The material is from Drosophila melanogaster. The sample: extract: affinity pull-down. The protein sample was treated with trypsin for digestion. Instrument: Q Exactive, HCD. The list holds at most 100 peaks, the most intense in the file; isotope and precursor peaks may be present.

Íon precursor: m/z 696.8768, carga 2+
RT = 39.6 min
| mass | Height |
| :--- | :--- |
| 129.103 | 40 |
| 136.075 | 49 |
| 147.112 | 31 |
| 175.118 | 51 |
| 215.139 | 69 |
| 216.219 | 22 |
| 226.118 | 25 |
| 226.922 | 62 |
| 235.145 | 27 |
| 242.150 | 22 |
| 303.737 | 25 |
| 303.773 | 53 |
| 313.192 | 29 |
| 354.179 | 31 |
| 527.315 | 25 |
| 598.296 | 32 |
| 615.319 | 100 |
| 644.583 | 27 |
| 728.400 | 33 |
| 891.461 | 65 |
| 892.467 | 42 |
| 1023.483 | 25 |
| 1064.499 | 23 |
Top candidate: LTSSIYLPQQSR [0.90]
Modifications: none
Chemical formula: C61H101N17O20
Calculated mass: 1391.7409 Da
Precursor mass error: -1.3 ppm
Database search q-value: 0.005
Source protein: Rabconnectin-3B, isoform A (Rbcn-3B, Q9W543)
Position in protein: 406-417
Fragment annotation: 175.118 = y(1), 615.319 = y(5), 728.400 = y(6), 891.461 = y(7), 215.139 = b(2), 598.296 = y(5)-NH3, 226.118 = int PQ, 136.075 = imm(Y), 892.467 = y(7) isotope